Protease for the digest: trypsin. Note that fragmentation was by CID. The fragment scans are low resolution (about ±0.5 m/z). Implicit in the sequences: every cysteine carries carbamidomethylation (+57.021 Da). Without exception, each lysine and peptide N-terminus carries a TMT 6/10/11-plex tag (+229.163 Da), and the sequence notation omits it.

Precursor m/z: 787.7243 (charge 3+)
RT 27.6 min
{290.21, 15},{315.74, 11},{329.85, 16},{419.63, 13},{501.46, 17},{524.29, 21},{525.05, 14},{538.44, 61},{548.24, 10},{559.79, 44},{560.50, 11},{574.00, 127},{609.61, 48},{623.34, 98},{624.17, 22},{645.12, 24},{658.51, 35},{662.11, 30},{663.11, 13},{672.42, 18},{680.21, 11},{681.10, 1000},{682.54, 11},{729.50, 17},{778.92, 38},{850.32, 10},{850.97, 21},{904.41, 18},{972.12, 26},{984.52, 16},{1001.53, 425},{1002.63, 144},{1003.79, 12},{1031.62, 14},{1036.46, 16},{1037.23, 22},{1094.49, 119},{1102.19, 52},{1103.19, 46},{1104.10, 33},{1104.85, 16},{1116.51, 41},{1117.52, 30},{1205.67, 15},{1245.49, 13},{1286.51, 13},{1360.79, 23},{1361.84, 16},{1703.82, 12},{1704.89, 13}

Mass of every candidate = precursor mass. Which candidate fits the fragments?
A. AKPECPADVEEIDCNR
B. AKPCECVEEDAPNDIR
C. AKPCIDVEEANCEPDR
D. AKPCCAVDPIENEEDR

Option D, AKPCCAVDPIENEEDR. Tally of matched b and y ions: 5 for A, 5 for B, 8 for C and 23 for D.

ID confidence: 0.99
Marked peaks:
681.10 → b8^2
1001.53 → y8
1002.63 → y8 isotope
574.00 → b6^2
1094.49 → b15^2
623.34 → b7^2
538.44 → b5^2
1116.51 → y9
658.51 → b2
1117.52 → y9 isotope
972.12 → b13^2
1360.79 → b8
904.41 → y7
1361.84 → b8 isotope
290.21 → y2
1704.89 → y14 isotope
1703.82 → y14
548.24 → y4